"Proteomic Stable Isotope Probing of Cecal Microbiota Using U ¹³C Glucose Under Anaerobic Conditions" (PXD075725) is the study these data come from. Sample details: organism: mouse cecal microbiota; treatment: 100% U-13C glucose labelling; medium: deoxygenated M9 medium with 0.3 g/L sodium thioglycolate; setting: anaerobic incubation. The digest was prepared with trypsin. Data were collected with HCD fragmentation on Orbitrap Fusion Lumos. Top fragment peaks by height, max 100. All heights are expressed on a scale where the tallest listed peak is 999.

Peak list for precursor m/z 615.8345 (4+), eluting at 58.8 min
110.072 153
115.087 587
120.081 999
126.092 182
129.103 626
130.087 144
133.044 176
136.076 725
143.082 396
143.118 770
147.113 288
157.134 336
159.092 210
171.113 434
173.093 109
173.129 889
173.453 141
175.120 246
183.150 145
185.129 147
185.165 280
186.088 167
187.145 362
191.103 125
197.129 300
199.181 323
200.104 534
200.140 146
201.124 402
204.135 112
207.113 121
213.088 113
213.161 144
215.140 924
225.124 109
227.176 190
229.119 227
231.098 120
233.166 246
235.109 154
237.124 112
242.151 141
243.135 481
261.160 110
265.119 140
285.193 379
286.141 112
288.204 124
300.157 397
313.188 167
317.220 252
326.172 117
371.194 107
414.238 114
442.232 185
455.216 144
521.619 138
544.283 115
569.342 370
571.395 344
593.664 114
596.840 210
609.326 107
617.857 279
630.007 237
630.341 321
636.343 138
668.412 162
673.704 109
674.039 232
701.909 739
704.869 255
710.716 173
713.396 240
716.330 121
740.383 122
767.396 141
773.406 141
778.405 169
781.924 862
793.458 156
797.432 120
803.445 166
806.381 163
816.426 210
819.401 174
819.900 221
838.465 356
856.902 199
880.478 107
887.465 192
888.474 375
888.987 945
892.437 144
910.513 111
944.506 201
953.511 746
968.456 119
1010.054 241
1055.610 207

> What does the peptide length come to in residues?
Residue count: 23.

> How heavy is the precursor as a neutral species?
Take the m/z, subtract 1.00728, multiply what remains by 4, and you get 2459.309 Da.

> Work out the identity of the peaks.
147.11 (y1), 204.14 (y2), 317.22 (y3), 1055.61 (y10), 596.84 (y11++), 701.91 (y13++), 781.92 (y14++), 521.62 (y14+++), 838.47 (y15++), 888.99 (y16++), 953.51 (y17++), 1010.05 (y18++), 673.70 (y18+++), 143.08 (b2), 442.23 (b5), 129.10 (y1-H2O), 130.09 (y1-NH3), 414.24 (y4-H2O), 944.51 (y17-H2O++), 767.40 (b8-H2O), 880.48 (b9-H2O), 115.09 (a2), 286.14 (internal-DLG), 300.16 (internal-ALD), 371.19 (internal-AALD), 110.07 (Imm-H), 133.04 (Imm-C(cam)), 674.04 (y18+++ isotope)

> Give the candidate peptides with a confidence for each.
AAALDIETIC(+57.02)PLHGPVLKEDLGK
Conf.: 0.99

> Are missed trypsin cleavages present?
1 missed, following K18.

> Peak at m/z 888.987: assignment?
The annotation at m/z 888.987 is y16++, which stands for the last 16 residues (TICPLHGPVLKEDLGK), charge 2+.